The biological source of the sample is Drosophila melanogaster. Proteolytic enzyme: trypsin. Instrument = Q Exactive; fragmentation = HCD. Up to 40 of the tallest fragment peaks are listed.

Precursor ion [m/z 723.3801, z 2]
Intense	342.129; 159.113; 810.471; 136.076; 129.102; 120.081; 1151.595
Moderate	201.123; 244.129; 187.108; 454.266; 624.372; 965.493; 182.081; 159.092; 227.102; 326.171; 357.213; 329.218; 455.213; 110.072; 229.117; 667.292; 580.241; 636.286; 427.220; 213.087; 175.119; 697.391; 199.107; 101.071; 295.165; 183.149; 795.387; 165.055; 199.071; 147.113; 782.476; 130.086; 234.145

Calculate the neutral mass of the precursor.
From (m/z − 1.00728) × 2 we get 1444.746 Da.

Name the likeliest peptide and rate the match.
SVGLKPDIPEDLY
Conf.: high

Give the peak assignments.
imm. Y 136.076 | a2 159.113 | y1 182.081 | b2 187.108 | int PE-CO 199.107 | int DI-CO 201.123 | int PD 213.087 | int PE 227.102 | int DI 229.117 | b3 244.129 | y2 295.165 | int PDI 326.171 | a4 329.218 | int PED 342.129 | b4 357.213 | b9++ 454.266 | int DIPE 455.213 | y5 636.286 | int PDIPED 667.292 | b7 697.391 | a8 782.476 | b8 810.471 | b11 1151.595

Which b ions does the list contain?
b2, b3, b4, b7, b8, b9 and b11.

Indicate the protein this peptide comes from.
Small ribosomal subunit protein uS15 (RpS13, Q03334), residues 77 to 89.